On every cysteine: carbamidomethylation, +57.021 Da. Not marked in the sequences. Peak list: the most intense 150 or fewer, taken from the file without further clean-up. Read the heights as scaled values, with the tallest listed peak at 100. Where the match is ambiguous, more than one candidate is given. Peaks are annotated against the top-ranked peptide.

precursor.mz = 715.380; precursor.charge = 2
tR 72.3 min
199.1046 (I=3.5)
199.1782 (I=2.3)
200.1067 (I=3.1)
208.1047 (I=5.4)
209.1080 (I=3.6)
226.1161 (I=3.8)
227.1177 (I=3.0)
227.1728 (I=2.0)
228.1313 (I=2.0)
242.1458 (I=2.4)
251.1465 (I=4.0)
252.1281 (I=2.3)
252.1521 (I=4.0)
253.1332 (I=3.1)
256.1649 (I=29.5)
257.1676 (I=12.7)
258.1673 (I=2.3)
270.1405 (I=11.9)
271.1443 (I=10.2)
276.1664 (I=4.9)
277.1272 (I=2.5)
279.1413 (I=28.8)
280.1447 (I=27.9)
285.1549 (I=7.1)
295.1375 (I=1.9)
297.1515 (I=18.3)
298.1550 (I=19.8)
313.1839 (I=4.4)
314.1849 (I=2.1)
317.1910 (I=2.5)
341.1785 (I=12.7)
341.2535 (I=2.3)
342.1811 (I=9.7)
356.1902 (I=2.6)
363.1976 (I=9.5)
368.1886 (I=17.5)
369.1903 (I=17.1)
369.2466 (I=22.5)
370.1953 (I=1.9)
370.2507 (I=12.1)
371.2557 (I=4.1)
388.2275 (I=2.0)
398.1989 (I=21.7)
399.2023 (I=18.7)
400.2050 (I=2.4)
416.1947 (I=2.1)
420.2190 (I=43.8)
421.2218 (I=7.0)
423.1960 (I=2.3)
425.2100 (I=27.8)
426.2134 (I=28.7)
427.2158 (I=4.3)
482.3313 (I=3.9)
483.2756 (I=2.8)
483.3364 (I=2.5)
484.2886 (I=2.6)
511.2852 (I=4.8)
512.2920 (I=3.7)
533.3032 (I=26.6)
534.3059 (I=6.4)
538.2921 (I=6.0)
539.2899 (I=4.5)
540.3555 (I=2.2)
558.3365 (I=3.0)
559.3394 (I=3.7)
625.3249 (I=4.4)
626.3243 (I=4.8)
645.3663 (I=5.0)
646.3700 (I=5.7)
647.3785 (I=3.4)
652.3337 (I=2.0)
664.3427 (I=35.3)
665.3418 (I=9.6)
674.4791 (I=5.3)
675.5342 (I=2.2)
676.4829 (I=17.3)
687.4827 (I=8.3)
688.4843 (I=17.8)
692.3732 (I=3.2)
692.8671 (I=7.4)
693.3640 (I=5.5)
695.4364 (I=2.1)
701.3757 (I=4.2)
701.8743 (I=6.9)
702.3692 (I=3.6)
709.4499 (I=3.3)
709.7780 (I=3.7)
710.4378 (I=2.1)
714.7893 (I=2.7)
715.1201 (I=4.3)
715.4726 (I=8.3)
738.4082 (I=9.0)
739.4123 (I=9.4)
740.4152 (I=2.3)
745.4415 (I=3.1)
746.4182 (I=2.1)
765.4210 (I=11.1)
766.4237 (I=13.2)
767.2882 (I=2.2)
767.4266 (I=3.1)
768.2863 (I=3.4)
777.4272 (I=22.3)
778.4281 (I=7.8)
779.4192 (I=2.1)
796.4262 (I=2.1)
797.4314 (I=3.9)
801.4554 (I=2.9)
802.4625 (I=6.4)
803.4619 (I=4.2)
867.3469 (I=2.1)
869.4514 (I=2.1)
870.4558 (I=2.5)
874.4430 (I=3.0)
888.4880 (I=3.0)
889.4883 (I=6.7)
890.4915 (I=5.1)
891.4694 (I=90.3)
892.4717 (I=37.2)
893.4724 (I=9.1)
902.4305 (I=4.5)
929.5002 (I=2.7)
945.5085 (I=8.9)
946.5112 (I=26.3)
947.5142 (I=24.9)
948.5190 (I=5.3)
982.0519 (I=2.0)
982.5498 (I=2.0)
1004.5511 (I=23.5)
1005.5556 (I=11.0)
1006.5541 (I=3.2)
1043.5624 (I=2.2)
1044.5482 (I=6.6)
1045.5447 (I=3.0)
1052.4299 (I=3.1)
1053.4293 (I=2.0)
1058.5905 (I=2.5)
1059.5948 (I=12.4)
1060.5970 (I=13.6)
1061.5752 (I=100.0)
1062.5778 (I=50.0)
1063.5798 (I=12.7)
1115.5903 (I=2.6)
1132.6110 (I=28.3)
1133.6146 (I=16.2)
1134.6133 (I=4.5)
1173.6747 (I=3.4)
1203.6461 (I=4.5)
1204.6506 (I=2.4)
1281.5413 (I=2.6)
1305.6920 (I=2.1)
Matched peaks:
y2 +TR	276.1664
y3 +S	363.1976
y4 +G	420.2190
y5 +I	533.3032
y6 +M	664.3427
y7 +L	777.4272
y8 +N	891.4694
y9 +I	1004.5511
y10 +G	1061.5752
y11 +A	1132.6110
y12 +A	1203.6461
y8-NH3	874.4430
y10-H2O	1043.5624
y10-NH3	1044.5482
y11-NH3	1115.5903
a2	199.1046
a3	270.1405
int(GIN)	285.1549
int(AAGI)	313.1839
int(AGIN)	356.1902
int(AAGI) M+1	314.1849
y4 M+1	421.2218
y5 M+1	534.3059
y6 M+1	665.3418
y7 M+1	778.4281
y8 M+1	892.4717
y8 M+2	893.4724
y9 M+1	1005.5556
y9 M+2	1006.5541
y10-NH3 M+1	1045.5447
y10 M+1	1062.5778
y10 M+2	1063.5798
y11 M+1	1133.6146
y11 M+2	1134.6133
y12 M+1	1204.6506
Ranked matches:
#1 (+42.01)-PSAAGINLMIGSTR	secure, 99%
Modified residues: acetylation on the N-terminus
Chemical formula: C60H104N18O20S
Protein match: ATP-dependent RNA helicase A (DHX9, Q08211)
Measured neutral mass: 1428.745 Da
Order not fixed by the main ion series: P1-S2, T13-R14

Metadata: The origin of the sample is Homo sapiens. Conditions of this sample: strain: BT-474; material: cultured breast cancer cells; extract: full proteome, hydrophilic strong anion exchange fractionation; fraction: 1. Cleavage enzyme: trypsin. Fragmentation by HCD.